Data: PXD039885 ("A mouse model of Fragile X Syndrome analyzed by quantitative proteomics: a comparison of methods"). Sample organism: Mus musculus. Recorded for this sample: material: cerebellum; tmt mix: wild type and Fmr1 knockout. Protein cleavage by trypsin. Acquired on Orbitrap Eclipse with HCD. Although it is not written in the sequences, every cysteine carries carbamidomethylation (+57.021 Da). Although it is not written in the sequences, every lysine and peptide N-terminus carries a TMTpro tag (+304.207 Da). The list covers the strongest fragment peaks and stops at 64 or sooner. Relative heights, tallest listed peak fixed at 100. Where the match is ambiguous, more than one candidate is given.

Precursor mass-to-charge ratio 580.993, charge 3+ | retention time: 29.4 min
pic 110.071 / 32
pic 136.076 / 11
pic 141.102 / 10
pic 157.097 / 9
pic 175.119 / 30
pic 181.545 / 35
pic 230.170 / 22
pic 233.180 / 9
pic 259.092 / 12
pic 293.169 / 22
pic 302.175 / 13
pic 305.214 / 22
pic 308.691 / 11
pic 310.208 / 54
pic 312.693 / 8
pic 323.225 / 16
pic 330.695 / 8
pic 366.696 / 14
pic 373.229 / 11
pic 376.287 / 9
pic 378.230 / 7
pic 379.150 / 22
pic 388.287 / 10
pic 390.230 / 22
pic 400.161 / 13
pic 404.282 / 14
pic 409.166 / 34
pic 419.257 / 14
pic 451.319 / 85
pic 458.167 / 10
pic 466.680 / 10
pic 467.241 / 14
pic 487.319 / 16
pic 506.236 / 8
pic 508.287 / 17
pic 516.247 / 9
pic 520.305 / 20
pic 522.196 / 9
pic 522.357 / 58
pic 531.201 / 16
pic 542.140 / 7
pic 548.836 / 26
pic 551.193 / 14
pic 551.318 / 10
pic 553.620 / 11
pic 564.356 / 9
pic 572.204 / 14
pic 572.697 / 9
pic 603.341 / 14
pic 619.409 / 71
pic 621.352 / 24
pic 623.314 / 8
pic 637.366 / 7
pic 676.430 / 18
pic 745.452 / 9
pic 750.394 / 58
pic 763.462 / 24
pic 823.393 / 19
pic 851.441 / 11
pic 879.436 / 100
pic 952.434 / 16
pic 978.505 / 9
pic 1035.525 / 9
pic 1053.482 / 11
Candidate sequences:
1. NTTEEVGSPAK (99%)
Formula: C62[13C]14H127N15[15N]4O26
Calculated monoisotopic mass: 1739.9551 Da
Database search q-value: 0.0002
Protein match: Terminal uridylyltransferase 7 (Tut7, Q5BLK4)
Protein positions: 698-708
Neutral mass: 1739.957 Da
Interpreted peaks: int(VG) (157.097), int(EE) (259.092), cleaved tag (305.214), y3^2 (310.208), y5-H2O^2 (373.229), b1 (419.257), y1 (451.319), b2 (520.305), y2 (522.357), b3-H2O (603.341), y3 (619.409), b3 (621.352), y5-H2O (745.452), b4 (750.394), y5 (763.462), a5 (851.441), b5 (879.436), b6 (978.505), b7 (1035.525)